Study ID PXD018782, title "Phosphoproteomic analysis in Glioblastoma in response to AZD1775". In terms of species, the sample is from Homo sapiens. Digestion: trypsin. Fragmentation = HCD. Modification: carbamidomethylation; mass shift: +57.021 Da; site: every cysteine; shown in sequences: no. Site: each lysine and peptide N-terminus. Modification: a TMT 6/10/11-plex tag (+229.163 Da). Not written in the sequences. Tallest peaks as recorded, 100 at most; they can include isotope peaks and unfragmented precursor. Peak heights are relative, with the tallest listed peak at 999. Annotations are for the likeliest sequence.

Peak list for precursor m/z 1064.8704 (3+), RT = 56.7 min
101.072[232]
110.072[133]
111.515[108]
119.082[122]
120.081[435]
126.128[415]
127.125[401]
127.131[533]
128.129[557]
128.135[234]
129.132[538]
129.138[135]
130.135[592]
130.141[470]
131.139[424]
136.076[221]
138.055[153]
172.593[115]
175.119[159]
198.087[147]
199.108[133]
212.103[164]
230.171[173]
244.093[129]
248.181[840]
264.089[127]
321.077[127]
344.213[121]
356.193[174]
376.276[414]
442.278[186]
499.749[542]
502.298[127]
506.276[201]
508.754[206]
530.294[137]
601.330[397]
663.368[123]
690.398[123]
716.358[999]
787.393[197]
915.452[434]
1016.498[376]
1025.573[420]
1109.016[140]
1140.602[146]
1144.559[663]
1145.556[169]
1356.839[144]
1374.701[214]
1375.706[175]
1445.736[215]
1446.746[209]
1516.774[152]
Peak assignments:
- 101.072: immonium Q
- 120.081: immonium F
- 126.128: tag reporter
- 127.125: tag reporter
- 127.131: tag reporter
- 128.129: tag reporter
- 128.135: tag reporter
- 129.132: tag reporter
- 129.138: tag reporter
- 130.135: tag reporter
- 130.141: tag reporter
- 131.139: tag reporter
- 175.119: y1
- 230.171: whole tag
- 244.093: int. DQ
- 344.213: b1
- 356.193: int. IQN
- 442.278: y4-CH4SO
- 502.298: a2
- 506.276: y4
- 530.294: b2
- 601.330: b3
- 690.398: y6
- 716.358: b4
- 787.393: b5
- 915.452: b6
- 1016.498: b7
- 1025.573: y10-CH4SO
- 1140.602: y11-CH4SO
- 1144.559: b8
- 1145.556: b8 13C
- 1374.701: y13-CH4SO
- 1375.706: y13-CH4SO 13C
- 1445.736: y14-CH4SO
- 1446.746: y14-CH4SO 13C
- 1516.774: y15-CH4SO
Best hit: NWADAQTQIQNIAASFDQEAAAILM[Oxidation]AR
Confidence in the match: fairly confident
PTMs: oxidation on M25
Elemental formula: C135[13C]4H219N38[15N]O45S
Monoisotopic mass: 3191.5873 Da
Error: +0.7 ppm
Share of listed intensity explained: 74%
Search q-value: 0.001
Taxon: Homo sapiens